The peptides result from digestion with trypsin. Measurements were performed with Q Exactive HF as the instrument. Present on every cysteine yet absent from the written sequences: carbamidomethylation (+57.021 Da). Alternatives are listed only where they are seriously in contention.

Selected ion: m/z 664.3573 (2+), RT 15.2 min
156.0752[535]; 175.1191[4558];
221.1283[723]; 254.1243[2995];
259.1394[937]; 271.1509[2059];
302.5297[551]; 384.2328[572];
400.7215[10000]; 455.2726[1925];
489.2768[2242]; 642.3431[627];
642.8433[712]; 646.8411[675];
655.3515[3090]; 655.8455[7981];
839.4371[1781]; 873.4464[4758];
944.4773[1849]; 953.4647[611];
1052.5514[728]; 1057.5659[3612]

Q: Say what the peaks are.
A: y1 +R at 175.1191 | y5 at 489.2768 | y9 at 873.4464 | y10 +A at 944.4773 | y11 +L at 1057.5659 | b2 +NR at 271.1509 | b3 +L at 384.2328 | b4 +A at 455.2726 | b8 at 839.4371 | b10 +GG at 953.4647 | b11 +V at 1052.5514 | y2-NH3 at 259.1394 | b2-NH3 at 254.1243 | parent-H2O²⁺ at 655.3515 | parent-NH3²⁺ at 655.8455

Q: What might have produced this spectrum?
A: NRLAPGTEGGVTR - almost certain